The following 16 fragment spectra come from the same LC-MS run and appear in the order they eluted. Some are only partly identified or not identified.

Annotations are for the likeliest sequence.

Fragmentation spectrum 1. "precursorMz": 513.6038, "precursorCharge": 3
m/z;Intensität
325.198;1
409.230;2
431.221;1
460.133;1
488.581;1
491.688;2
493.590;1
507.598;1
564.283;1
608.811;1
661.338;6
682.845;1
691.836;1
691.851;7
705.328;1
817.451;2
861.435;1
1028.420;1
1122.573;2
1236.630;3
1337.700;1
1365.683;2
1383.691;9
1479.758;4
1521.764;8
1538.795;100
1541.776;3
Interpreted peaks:
y4+: 564.283
y5+: 661.338
y6+: 817.451
y6++: 409.230
y12++: 691.851
b3+: 325.198
b10+: 1122.573
b11+: 1236.630
b12++: 682.845
y12-NH3+: 1365.683
b7-NH3+: 705.328
b8-NH3+: 861.435
b8-NH3++: 431.221
prec-H2O+++: 507.598
prec+: 1538.795
Peptide call: RPAPQGDRPFNQR (99%)
Modified residues: none
Formula: C65H103N25O19
Theoretical neutral mass: 1537.7862 Da
Backbone bonds with an ion: 8 of 12

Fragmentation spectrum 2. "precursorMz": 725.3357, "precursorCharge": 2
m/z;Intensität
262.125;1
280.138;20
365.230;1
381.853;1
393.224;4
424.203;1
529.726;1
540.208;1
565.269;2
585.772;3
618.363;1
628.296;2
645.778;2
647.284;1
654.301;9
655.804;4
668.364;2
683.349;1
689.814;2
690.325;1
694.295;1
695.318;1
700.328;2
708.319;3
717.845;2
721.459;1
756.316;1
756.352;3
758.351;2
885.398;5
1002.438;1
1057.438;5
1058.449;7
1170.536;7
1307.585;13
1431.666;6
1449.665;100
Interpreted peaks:
y5+: 628.296
y7+: 756.352
y8+: 885.398
y10+: 1057.438
y11+: 1170.536
y11++: 585.772
y12+: 1307.585
y12++: 654.301
y13++: 689.814
b3+: 280.138
b4+: 393.224
b6+: 565.269
y12-NH3++: 645.778
b3-H2O+: 262.125
a4+: 365.230
prec+: 1449.665
Peptide call: AAHLGDEGAANHMR (99%)
Modified residues: none
Formula: C58H92N22O20S
Theoretical neutral mass: 1448.6579 Da
Backbone bonds with an ion: 7 of 13

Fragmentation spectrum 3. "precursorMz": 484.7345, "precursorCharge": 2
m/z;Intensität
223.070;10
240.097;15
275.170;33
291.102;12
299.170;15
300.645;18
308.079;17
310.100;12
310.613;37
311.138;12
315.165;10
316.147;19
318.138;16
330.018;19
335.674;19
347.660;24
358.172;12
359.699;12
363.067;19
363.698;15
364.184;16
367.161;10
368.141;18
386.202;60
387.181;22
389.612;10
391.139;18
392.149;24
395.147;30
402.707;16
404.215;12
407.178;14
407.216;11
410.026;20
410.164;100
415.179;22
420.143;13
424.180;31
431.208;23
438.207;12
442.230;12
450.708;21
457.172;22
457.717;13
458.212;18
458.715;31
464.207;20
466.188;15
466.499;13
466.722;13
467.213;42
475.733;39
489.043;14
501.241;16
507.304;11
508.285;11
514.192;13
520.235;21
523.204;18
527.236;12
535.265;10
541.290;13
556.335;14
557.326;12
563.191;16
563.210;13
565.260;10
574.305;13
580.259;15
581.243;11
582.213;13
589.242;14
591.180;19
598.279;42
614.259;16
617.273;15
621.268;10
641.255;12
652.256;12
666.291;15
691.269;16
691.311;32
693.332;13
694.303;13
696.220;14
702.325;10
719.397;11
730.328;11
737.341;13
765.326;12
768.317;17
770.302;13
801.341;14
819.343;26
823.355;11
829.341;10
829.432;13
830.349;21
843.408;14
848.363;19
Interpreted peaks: nothing assigned
Peptide call: none found

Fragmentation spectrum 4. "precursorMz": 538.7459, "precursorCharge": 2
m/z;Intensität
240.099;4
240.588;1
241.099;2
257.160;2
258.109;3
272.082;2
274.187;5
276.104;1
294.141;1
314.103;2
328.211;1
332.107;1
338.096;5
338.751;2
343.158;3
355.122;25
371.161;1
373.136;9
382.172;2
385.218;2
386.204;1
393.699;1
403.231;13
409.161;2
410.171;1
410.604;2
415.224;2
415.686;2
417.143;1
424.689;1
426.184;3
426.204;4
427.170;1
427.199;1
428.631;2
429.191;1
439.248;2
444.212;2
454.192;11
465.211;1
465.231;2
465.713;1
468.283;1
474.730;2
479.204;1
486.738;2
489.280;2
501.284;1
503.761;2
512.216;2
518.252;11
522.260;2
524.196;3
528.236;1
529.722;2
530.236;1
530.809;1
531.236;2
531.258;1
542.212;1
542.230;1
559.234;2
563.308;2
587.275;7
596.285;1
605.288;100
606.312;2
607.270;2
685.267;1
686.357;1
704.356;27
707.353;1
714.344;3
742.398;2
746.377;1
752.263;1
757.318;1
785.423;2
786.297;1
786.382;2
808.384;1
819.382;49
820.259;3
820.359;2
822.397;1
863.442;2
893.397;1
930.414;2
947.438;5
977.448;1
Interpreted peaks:
y2+: 274.187
y3+: 403.231
y4+: 518.252
y5+: 605.288
y6+: 704.356
y7+: 819.382
y8+: 947.438
b2+: 258.109
b3+: 373.136
b5+: 559.234
y2-NH3+: 257.160
y3-H2O+: 385.218
y3-NH3+: 386.204
y5-H2O+: 587.275
y5-H2O++: 294.141
y8-NH3+: 930.414
y8-H2O++: 465.211
y8-NH3++: 465.713
b2-H2O+: 240.099
b3-H2O+: 355.122
b4-H2O+: 454.192
b5-NH3+: 542.212
a5+: 531.236
prec-NH3++: 530.236
SDE internal: 332.107
QDV internal: 343.158
Peptide call: EQDVSDEVR (99%)
Modified residues: none
Formula: C42H69N13O20
Theoretical neutral mass: 1075.4782 Da
Backbone bonds with an ion: 7 of 8

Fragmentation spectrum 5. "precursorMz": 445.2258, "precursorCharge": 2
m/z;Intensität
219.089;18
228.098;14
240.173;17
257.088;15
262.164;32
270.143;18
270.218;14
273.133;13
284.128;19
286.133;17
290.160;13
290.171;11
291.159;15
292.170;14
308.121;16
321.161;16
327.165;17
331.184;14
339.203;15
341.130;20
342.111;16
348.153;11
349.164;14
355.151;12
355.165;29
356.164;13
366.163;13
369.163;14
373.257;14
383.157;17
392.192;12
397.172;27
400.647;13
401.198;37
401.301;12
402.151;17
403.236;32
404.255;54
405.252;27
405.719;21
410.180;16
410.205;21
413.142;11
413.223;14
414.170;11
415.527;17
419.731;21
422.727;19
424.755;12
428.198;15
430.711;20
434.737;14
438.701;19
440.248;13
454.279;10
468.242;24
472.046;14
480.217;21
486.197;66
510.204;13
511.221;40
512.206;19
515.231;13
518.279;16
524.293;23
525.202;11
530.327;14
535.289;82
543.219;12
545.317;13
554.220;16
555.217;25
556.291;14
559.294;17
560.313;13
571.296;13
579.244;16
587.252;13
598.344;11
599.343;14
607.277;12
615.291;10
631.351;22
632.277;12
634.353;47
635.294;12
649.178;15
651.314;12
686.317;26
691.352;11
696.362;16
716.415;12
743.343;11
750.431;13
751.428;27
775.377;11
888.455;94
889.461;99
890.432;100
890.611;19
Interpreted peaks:
y4+: 404.255
y5+: 535.289
y6+: 634.353
b4+: 355.165
b5+: 486.197
b7+: 686.317
b8+: 743.343
a3+: 228.098
a4+: 327.165
Peptide call: GT(-h2o)DVMLSGK (55%) / GTD(-h2o)VMLSGK (35%)

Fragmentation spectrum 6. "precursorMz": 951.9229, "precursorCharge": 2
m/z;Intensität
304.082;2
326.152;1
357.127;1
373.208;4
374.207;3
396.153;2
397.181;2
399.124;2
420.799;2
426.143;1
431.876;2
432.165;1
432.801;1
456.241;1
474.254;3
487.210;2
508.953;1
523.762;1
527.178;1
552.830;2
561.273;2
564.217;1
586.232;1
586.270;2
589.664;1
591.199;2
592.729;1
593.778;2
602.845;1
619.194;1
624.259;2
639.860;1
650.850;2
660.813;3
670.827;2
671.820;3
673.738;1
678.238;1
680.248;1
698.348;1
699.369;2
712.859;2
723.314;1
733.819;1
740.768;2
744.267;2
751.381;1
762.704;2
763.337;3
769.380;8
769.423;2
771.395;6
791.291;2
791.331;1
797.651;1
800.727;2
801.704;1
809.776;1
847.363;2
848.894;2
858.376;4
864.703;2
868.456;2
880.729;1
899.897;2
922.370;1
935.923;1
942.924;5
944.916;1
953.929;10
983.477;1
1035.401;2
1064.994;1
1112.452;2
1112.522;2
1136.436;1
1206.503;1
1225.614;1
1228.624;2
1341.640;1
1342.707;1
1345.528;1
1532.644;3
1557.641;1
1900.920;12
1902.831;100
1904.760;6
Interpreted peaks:
y3+: 373.208
y4+: 474.254
y6+: 698.348
y7+: 769.380
y8+: 868.456
y9+: 983.477
y10+: 1112.522
y11+: 1225.614
y12++: 670.827
b5+: 432.165
b7+: 678.238
b8+: 791.331
b10+: 1035.401
y4-H2O+: 456.241
y7-H2O+: 751.381
y16-H2O++: 848.894
y17-NH3++: 899.897
prec-H2O++: 942.924
prec+: 1902.831
Peptide call: STEGGMDIEDVAHSTPEK (90%)
Modified residues: none
Formula: C77H123N21O33S
Theoretical neutral mass: 1901.8313 Da
Backbone bonds with an ion: 10 of 17

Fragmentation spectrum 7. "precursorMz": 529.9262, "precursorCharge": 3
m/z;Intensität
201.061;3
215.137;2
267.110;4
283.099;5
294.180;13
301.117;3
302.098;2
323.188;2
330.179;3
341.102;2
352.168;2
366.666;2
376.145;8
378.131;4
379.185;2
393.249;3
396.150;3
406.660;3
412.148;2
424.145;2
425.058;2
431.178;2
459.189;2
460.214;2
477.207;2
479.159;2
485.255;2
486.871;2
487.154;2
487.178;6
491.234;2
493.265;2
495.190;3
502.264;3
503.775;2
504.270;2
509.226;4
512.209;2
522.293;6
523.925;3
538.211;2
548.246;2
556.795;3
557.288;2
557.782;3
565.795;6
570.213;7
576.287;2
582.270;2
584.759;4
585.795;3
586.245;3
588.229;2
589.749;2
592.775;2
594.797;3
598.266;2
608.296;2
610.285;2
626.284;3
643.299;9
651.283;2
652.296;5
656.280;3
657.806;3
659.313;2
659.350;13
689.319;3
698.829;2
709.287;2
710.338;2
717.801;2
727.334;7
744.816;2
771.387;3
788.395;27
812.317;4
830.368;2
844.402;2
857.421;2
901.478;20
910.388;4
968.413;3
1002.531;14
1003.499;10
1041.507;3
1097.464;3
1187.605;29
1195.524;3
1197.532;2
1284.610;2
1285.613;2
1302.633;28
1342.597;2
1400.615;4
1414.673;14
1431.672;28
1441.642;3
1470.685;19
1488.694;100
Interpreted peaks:
y2+: 294.180
y3+: 393.249
y4+: 522.293
y5+: 659.350
y5++: 330.179
y6+: 788.395
y7+: 901.478
y8+: 1002.531
y9++: 565.795
y10+: 1187.605
y11+: 1302.633
y12+: 1431.672
y13+: 1488.694
b6+: 586.245
b11+: 1195.524
b11++: 598.266
b13+: 1441.642
y9-H2O++: 556.795
y9-NH3++: 557.288
y10-NH3++: 585.795
y11-H2O+: 1284.610
y11-NH3+: 1285.613
y11-NH3++: 643.299
y13-H2O+: 1470.685
b11-NH3++: 589.749
prec-H2O+++: 523.925
TI internal: 215.137
EH internal: 267.110
GED internal: 302.098
EHE internal: 396.150
Peptide call: VGEDGQTIEHEVFK (99%)
Modified residues: none
Formula: C69H106N18O25
Theoretical neutral mass: 1586.7577 Da
Backbone bonds with an ion: 13 of 13

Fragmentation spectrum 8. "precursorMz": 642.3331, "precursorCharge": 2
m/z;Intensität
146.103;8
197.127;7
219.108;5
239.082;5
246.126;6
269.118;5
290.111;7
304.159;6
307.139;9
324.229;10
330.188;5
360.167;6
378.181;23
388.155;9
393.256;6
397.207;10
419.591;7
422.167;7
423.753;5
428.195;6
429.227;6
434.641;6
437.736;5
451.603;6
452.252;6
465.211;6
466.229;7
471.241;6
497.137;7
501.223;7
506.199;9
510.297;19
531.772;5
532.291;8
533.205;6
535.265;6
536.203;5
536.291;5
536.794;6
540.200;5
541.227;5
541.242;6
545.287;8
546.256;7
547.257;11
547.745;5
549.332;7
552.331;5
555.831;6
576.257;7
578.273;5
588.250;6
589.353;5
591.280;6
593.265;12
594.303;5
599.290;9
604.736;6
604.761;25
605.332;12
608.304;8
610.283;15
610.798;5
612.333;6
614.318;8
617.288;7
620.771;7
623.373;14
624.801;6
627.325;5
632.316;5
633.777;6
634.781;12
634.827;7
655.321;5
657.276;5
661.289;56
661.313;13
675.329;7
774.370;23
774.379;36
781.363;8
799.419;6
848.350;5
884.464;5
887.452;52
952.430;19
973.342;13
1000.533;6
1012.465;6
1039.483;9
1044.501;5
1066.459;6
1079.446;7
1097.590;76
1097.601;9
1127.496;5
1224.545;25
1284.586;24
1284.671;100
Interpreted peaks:
y5+: 546.256
y6+: 661.289
y7+: 774.370
y8+: 887.452
y9+: 1000.533
y10+: 1097.590
b4+: 397.207
b5+: 510.297
b6+: 623.373
PIL internal: 324.229
Peptide call: DAPILIDQEGGR (99%)
Modified residues: none
Formula: C54H90N16O20
Theoretical neutral mass: 1282.6517 Da
Backbone bonds with an ion: 6 of 11

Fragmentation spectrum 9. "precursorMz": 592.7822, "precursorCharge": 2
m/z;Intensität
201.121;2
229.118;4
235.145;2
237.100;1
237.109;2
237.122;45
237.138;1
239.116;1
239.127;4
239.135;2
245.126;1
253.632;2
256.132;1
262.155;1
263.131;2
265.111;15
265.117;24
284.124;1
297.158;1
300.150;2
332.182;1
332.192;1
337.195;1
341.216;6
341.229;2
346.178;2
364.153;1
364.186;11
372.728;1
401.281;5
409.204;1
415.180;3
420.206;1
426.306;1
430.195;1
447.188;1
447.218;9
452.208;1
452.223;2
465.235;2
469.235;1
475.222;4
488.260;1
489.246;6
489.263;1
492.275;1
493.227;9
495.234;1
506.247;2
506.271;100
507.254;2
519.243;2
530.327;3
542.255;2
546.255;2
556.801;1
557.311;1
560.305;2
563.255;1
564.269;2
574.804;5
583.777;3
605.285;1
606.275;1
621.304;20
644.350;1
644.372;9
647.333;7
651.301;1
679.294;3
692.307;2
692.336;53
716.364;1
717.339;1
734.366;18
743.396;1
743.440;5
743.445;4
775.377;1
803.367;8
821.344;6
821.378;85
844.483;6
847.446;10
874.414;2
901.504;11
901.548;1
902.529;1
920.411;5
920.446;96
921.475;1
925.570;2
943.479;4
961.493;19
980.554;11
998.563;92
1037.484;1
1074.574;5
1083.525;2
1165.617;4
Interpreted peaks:
y2+: 262.155
y4+: 506.271
y5+: 621.304
y6+: 692.336
y7+: 821.378
y8+: 920.446
y9+: 1083.525
y9++: 542.255
b2+: 265.117
b3+: 364.186
b4+: 493.227
b5+: 564.269
b6+: 679.294
y2-NH3+: 245.126
y4-H2O+: 488.260
y4-NH3+: 489.246
y7-H2O+: 803.367
y8-NH3++: 452.208
b3-H2O+: 346.178
b4-H2O+: 475.222
b5-H2O+: 546.255
a2+: 237.122
a4+: 465.235
a6+: 651.301
prec-H2O++: 583.777
VE-CO internal: 201.121
VE internal: 229.118
ADP internal: 284.124
VEAD internal: 415.180
DPFS internal: 447.188
Peptide call: TYVEADPFSR (99%)
Modified residues: none
Formula: C53H77N13O18
Theoretical neutral mass: 1183.5510 Da
Backbone bonds with an ion: 7 of 9

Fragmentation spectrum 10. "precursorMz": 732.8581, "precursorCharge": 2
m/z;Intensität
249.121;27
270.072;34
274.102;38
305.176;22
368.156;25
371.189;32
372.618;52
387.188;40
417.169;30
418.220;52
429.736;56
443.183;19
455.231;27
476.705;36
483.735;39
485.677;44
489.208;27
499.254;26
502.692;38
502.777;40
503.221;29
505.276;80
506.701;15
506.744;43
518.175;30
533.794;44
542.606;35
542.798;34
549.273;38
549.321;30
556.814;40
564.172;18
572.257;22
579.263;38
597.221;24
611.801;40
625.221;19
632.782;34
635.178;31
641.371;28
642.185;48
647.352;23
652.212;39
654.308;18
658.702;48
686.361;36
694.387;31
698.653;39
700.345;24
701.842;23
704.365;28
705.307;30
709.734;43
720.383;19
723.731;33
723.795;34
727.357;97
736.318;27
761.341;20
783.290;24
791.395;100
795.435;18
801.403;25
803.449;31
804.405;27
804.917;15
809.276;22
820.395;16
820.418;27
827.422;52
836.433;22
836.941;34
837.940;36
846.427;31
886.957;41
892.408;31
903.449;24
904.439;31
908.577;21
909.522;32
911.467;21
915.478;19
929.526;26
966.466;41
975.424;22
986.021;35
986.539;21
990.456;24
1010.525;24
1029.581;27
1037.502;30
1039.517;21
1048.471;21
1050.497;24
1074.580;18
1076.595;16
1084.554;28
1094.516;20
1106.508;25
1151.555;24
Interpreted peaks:
y3+: 305.176
y6+: 647.352
y7+: 704.365
y9+: 966.466
y9++: 483.735
y10+: 1037.502
y11+: 1094.516
y12+: 1151.555
y13++: 611.801
b4+: 371.189
b6+: 499.254
b8+: 761.341
y7-H2O+: 686.361
y8-H2O+: 801.403
Peptide call: LEAGGAFDGGWVASK (85%) / anything else (15%)
Modified residues: none
Formula: C66H97N17O21
Theoretical neutral mass: 1463.7045 Da
Backbone bonds with an ion: 8 of 14

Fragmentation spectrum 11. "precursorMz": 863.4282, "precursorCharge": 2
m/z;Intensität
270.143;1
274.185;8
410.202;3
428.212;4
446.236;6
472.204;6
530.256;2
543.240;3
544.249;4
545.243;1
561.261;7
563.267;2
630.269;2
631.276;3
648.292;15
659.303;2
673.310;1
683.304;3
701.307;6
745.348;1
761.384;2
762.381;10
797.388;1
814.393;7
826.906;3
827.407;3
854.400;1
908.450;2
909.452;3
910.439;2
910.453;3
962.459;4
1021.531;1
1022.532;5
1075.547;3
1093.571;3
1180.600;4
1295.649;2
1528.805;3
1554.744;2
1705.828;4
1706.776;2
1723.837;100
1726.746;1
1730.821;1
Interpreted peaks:
y7+: 762.381
y8+: 909.452
y9+: 1022.532
b7+: 701.307
b8+: 814.393
y7-NH3+: 745.348
b7-H2O+: 683.304
b8-NH3+: 797.388
y8+ isotope: 910.453
Peptide call: DTARAADIFNMALADK at M+3 (60%) / anything else (40%)

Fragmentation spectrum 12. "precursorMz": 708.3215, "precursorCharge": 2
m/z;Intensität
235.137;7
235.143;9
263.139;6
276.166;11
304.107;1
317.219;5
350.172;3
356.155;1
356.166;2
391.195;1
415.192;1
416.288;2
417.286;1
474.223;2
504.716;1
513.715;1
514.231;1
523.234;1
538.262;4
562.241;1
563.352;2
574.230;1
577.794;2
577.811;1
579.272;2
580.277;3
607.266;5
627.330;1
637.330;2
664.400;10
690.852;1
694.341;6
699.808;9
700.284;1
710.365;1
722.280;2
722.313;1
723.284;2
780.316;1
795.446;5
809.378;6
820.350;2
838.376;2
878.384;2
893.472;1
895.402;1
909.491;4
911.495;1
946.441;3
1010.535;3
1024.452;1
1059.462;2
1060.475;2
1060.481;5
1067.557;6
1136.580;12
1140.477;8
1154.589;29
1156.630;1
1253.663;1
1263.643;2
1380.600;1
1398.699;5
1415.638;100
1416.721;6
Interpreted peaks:
y2+: 276.166
y3+: 391.195
y4+: 538.262
y5+: 637.330
y7+: 809.378
y8+: 946.441
y9+: 1060.481
y10++: 580.277
b3+: 356.166
b5+: 607.266
b8+: 878.384
b10+: 1140.477
b9-NH3++: 504.716
a5+: 579.272
prec-NH3++: 699.808
prec+: 1415.638
Peptide call: C(pyrocam)LVNHDGVFDTR (75%) / anything else (25%)

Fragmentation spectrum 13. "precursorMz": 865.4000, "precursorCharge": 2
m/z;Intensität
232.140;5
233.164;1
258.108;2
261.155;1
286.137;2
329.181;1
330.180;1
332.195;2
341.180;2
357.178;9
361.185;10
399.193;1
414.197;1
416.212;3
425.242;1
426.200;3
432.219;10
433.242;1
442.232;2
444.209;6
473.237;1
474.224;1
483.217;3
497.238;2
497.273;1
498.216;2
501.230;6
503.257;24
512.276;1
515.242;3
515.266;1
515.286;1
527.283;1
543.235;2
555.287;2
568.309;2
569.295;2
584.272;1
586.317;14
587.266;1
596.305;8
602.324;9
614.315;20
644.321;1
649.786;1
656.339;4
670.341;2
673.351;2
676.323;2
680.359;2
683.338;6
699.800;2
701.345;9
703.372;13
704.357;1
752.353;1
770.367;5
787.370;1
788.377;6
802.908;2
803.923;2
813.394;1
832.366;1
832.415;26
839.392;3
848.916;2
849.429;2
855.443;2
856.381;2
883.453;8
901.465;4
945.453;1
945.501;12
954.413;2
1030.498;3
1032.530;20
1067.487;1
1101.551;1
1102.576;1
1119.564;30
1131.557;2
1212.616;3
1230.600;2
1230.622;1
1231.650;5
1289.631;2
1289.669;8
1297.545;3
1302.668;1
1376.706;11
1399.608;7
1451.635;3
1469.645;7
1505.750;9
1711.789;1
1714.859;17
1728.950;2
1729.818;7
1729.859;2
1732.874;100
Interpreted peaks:
y3+: 361.185
y6+: 676.323
y7+: 839.392
y8+: 954.413
y9+: 1067.487
y11+: 1297.545
y12++: 699.800
y13+: 1469.645
b2+: 261.155
b3+: 332.195
b4+: 433.242
y13-H2O+: 1451.635
a2+: 233.164
prec-H2O++: 856.381
Peptide call: FLATN(deam)DLDYSDIADR (75%) / anything else (25%)

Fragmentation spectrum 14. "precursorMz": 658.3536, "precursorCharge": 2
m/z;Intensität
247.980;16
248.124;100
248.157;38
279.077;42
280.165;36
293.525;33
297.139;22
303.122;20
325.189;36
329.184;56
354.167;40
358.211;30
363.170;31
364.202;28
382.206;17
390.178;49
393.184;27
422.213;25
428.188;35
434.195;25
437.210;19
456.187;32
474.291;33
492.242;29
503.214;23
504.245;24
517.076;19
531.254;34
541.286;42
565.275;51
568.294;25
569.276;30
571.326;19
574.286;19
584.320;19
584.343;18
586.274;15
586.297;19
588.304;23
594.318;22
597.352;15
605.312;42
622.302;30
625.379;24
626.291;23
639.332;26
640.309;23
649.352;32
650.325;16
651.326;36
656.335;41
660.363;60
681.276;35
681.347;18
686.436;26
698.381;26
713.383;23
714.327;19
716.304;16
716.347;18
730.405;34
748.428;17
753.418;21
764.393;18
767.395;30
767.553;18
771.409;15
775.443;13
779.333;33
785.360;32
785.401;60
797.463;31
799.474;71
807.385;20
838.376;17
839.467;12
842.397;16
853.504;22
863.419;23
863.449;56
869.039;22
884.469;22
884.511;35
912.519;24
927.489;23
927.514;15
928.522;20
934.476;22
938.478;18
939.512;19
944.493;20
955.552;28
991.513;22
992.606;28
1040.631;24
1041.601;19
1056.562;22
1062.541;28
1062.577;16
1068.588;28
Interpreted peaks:
y2+: 248.124
y4+: 474.291
y7+: 730.405
b5+: 586.297
b7+: 785.401
b10+: 1068.588
y7-NH3+: 713.383
y9-H2O+: 939.512
b4-NH3+: 456.187
b5-H2O+: 568.294
b5-NH3+: 569.276
b6-H2O+: 639.332
b6-NH3+: 640.309
b7-H2O+: 767.395
b9-NH3+: 938.478
prec-H2O++: 649.352
Peptide call: WATNLAQGLITQ (45%) / anything else (55%)

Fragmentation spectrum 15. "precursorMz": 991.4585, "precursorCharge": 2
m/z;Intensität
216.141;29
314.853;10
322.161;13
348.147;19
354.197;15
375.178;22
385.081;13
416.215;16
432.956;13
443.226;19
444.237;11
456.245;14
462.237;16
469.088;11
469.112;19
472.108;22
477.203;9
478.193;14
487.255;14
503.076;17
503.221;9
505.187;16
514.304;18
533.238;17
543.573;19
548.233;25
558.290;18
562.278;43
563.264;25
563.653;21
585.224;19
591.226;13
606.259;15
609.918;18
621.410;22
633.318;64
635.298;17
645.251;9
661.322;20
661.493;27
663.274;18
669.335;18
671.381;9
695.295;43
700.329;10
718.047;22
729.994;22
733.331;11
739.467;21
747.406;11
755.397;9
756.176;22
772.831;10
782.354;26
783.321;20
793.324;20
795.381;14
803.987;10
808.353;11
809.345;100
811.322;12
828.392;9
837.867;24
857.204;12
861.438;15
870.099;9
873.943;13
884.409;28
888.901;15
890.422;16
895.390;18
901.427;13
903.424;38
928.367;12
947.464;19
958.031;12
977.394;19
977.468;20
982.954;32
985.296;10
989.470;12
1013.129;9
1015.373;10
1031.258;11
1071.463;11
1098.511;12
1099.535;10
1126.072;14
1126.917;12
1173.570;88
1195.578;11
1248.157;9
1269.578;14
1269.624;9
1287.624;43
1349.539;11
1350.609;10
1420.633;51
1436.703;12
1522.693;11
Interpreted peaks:
y6+: 562.278
y7+: 633.318
y9+: 861.438
y10+: 989.470
y12+: 1173.570
y13+: 1287.624
b4+: 477.203
b5+: 548.233
b6+: 695.295
b7+: 809.345
b13+: 1420.633
y5-H2O+: 443.226
y13-H2O+: 1269.624
prec-NH3++: 982.954
Peptide call: AEEFAFNPSQDLATGNLTG (90%)
Modified residues: none
Formula: C86H128N22O32
Theoretical neutral mass: 1980.9065 Da
Backbone bonds with an ion: 8 of 18

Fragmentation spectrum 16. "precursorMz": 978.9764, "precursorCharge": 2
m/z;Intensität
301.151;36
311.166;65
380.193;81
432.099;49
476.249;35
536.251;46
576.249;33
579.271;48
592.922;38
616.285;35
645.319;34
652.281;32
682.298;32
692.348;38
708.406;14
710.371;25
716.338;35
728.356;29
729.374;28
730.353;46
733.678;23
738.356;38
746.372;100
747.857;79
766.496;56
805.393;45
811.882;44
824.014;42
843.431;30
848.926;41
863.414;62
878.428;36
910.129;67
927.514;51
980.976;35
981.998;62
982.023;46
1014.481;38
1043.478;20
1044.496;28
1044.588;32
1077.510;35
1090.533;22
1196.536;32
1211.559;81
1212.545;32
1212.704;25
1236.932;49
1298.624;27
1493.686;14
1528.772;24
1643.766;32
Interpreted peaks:
y5+: 579.271
y6+: 692.348
y9+: 1043.478
y11+: 1211.559
b8+: 645.319
b9+: 746.372
b10+: 843.431
b12+: 1077.510
b16+: 1493.686
y7-H2O+: 805.393
y8-NH3+: 863.414
b4-H2O+: 311.166
b9-H2O+: 728.356
Peptide call: IGGTASGTTPAYGMIDFIQG (90%)
Modified residues: none
Formula: C86H133N21O29S
Theoretical neutral mass: 1955.9299 Da
Backbone bonds with an ion: 8 of 19

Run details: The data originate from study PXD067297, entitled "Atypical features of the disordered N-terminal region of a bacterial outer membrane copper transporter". Sample source (organism): Caulobacter vibrioides NA1000. Recorded for this sample: strain: NA1000; medium: PYE. The protein sample was treated with trypsin for digestion. Data acquired on timsTOF Pro.